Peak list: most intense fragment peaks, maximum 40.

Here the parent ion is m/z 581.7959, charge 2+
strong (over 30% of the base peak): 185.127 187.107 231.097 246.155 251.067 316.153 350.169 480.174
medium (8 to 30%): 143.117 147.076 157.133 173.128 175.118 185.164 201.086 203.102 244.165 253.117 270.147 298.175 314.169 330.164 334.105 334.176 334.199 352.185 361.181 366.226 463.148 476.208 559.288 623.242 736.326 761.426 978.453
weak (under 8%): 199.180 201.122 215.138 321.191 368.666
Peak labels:
175.12  y1 +R
246.16  y2 +A
361.18  y3 +D
476.21  y4 +N(deam)
623.24  y5 +M(ox)
736.33  y6 +L
368.67  y6++
978.45  y8 +EI
185.13  b2 +IA
314.17  b3 +E
157.13  a2
Leading candidate: IAEILM(ox)N(deam)DAR (99%)
Modified residues: oxidation on M6 and deamidation on N7
Precursor error: +6.2 ppm
Share of listed intensity explained: 27%
Observed mass: 1161.577 Da
Residues whose order the peaks leave open: I1-A2

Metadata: The sample: organism: Homo sapiens; material: dental calculus. The protein sample was treated with trypsin for digestion. Instrument and fragmentation method: Q Exactive HF, HCD.